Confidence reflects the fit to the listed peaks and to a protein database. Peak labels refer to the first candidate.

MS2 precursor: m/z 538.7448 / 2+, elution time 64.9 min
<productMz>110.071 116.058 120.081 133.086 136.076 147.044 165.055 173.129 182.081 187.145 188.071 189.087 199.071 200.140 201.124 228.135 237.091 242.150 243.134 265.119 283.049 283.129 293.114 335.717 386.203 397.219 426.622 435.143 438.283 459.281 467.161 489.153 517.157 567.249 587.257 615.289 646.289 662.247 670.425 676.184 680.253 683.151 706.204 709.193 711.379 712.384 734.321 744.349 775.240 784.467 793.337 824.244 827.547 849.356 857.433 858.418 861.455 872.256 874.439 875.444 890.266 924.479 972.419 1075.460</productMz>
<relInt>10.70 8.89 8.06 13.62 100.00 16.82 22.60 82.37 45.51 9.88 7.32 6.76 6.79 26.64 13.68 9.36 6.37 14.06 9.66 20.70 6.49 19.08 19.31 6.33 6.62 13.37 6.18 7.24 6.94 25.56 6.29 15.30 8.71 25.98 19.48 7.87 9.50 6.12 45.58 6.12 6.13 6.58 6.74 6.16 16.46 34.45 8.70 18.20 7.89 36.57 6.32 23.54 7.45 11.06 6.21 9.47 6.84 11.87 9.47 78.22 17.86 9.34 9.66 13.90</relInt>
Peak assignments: {"182.081": "y1 +Y", "587.257": "y5", "734.321": "y6 +F", "849.356": "y7 +D", "228.135": "b2 +NI", "237.091": "y4-NH3²⁺", "200.140": "a2", "110.071": "immonium H", "120.081": "immonium F", "136.076": "immonium Y"}
Best match: NIDFPGHNY
Confidence in the match: 98%
Alternatives: none in contention
PTMs: none
Elemental formula: C49H65N13O15
Theoretical neutral mass: 1075.4723 Da
Mass error: +2.5 ppm
Intensity explained: 23%
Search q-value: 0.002
Protein: P2X purinoceptor 7 (P2RX7, Q99572)
Position in protein: 195-203
Order taken from the database: N1-I2, P5-N8

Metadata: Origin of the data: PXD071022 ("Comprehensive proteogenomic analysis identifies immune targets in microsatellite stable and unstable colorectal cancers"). Organism: Homo sapiens. Experimental condition: material: primary tumor tissue (colon); clinical group: colorectal signet ring cell carcinoma; extract: HLA class I peptides (W6/32 immunoprecipitation). Was there a digestion step? No, the peptides were measured without protease treatment. Spectrometer: Orbitrap Ascend.